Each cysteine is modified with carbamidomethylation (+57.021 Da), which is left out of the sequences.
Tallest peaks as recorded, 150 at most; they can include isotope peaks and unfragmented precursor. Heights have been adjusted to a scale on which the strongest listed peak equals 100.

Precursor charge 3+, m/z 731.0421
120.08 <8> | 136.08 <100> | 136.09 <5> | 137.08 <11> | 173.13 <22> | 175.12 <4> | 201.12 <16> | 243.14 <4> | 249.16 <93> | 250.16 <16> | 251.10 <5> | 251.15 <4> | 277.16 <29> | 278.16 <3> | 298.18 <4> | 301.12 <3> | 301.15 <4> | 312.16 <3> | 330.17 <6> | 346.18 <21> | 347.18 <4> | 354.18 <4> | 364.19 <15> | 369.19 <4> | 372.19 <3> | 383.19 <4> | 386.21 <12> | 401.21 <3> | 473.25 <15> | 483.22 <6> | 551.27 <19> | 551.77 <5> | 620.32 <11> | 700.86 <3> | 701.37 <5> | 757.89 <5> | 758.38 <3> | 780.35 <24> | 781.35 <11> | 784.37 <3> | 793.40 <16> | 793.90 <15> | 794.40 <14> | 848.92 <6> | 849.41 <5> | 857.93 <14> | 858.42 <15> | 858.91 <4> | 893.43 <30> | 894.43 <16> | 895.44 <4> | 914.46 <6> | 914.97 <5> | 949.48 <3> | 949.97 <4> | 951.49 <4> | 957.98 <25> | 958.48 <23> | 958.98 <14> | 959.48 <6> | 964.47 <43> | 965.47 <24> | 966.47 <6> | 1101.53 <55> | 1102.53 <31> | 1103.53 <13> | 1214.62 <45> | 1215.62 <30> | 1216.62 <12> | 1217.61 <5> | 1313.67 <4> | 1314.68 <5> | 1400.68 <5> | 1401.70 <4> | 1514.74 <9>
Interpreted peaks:
| m/z | ion |
|---|---|
| 175.12 | y1+ +R |
| 386.21 | y3+ +PN |
| 473.25 | y4+ +S |
| 620.32 | y5+ +F |
| 780.35 | y6+ +C |
| 893.43 | y7+ +L |
| 964.47 | y8+ +A |
| 1101.53 | y9+ +H |
| 551.27 | y9++ |
| 1214.62 | y10+ +I |
| 700.86 | y12++ +SV |
| 757.89 | y13++ +N |
| 793.40 | y14++ +A |
| 857.93 | y15++ +E |
| 914.46 | y16++ +L |
| 957.98 | y17++ +S |
| 277.16 | b2+ +LY |
| 364.19 | b3+ +S |
| 369.19 | y3-NH3+ |
| 848.92 | y15-H2O++ |
| 949.48 | y17-NH3++ |
| 346.18 | b3-H2O+ |
| 249.16 | a2+ |
| 173.13 | SL-CO internal |
| 201.12 | SL internal |
| 243.14 | LE internal |
| 251.10 | YS internal |
| 251.15 | IH internal |
| 301.15 | NSV internal |
| 312.16 | SLE-H2O internal |
| 330.17 | SLE internal |
| 372.19 | ANSV internal |
| 401.21 | SLEA internal |
| 120.08 | F immonium |
| 136.08 | Y immonium |
| 137.08 | Y immonium M+1 |
| 250.16 | a2+ M+1 |
| 278.16 | b2+ M+1 |
| 347.18 | b3-H2O+ M+1 |
| 551.77 | y9++ M+1 |
| 758.38 | y13++ M+1 |
| 793.90 | y14++ M+1 |
| 794.40 | y14++ M+2 |
| 858.42 | y15++ M+1 |
| 894.43 | y7+ M+1 |
| 895.44 | y7+ M+2 |
| 914.97 | y16++ M+1 |
| 958.48 | y17++ M+1 |
| 958.98 | y17++ M+2 |
| 959.48 | y17++ M+3 |
| 965.47 | y8+ M+1 |
| 966.47 | y8+ M+2 |
| 1102.53 | y9+ M+1 |
| 1103.53 | y9+ M+2 |
| 1215.62 | y10+ M+1 |
| 1216.62 | y10+ M+2 |
| 1217.61 | y10+ M+3 |
Rank 1: LYSLEANSVIHALCFSPNR - very high, 99%
Modifications: only the fixed ones
Elemental formula: C97H151N27O29S
Theoretical neutral mass: 2190.0892 Da
Matched intensity: 91%
Bond coverage: 15 of 18
Species: Arabidopsis thaliana
Observed mass: 2190.104 Da
Residues whose order the peaks leave open: L1-Y2, S8-V9, P17-N18

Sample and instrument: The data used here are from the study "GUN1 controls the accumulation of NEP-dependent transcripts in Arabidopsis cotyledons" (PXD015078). The sample originates from Arabidopsis thaliana. Conditions of this sample: strain: Col-0; genotype: wild type; material: seedlings (cotyledons); treatment: lincomycin; time: 6 days after sowing; extract: soluble protein fraction. Proteins were subjected to digestion with trypsin. Mass spectrometer used: Q Exactive.